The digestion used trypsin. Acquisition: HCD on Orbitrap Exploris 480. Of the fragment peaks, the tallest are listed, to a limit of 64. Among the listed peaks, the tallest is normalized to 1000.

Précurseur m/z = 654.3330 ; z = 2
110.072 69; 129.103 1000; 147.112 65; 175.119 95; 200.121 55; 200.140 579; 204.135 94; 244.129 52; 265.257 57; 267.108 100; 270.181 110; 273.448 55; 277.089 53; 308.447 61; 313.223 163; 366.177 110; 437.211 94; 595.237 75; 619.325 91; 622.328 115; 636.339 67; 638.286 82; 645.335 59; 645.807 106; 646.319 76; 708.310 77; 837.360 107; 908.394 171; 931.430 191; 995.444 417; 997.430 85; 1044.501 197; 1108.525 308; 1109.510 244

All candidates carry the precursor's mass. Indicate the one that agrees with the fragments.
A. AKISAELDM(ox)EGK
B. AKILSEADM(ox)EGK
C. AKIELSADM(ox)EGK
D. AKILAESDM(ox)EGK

A, i.e. AKISAELDM(ox)EGK. Tally of matched b and y ions: 10 for A, 7 for B, 7 for C and 7 for D.

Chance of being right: 0.99
Marked peaks: 147.112 (y1); 204.135 (y2); 595.237 (y5); 708.310 (y6); 837.360 (y7); 908.394 (y8); 995.444 (y9); 1108.525 (y10); 200.140 (b2); 313.223 (b3); 129.103 (y1-H2O); 931.430 (y9-CH4SO); 622.328 (p-CH4SO++); 645.335 (p-H2O++); 645.807 (p-NH3++)